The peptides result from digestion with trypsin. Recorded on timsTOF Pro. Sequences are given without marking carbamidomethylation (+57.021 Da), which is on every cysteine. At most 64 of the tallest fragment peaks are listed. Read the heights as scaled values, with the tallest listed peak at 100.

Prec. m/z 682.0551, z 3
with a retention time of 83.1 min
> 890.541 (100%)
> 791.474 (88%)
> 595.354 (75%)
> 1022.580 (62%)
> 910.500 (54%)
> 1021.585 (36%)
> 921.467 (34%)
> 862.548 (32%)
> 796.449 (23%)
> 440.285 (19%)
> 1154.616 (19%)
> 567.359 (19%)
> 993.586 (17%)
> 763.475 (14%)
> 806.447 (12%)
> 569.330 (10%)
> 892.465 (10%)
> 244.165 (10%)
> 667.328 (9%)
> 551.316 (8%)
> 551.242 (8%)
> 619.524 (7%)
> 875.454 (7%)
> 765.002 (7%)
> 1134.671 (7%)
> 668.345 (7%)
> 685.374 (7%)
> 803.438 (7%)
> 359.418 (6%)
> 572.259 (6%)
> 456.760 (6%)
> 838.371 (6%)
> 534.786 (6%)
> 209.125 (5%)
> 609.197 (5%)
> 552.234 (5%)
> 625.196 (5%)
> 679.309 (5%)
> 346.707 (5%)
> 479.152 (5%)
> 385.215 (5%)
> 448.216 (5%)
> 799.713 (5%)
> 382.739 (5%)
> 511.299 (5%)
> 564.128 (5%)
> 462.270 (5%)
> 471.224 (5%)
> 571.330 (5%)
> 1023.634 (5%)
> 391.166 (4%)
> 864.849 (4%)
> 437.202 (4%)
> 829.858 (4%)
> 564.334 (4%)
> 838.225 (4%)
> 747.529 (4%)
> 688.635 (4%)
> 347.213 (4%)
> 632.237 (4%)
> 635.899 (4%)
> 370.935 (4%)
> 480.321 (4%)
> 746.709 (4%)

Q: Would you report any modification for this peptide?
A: None.

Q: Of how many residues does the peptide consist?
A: Its length is 18 residues.

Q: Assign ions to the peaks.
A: 244.165 y2, 346.707 b6(2+), 385.215 b3, 440.285 y4, 511.299 b9(2+), 551.316 y5-H2O, 567.359 a5, 569.330 y5, 595.354 b5, 763.475 a7, 791.474 b7, 796.449 y7, 862.548 a8, 890.541 b8, 910.500 y8, 993.586 a9, 1021.585 b9, 1022.580 p(2+), 1134.671 b10, 1154.616 y10

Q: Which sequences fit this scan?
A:
1) DLRPIPVVMINLNEPVPK [high]

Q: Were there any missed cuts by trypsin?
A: No.

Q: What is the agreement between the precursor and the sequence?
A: Computed m/z 682.0590, giving -5.7 ppm error.

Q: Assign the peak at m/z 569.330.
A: The peak at m/z 569.330 comes from y5, that is, the last 5 residues (EPVPK), charge 1+.

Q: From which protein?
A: Vitellogenin 3, phosvitinless (vtg3, A0A6P6KWK8, Carassius auratus), residues 292 to 309.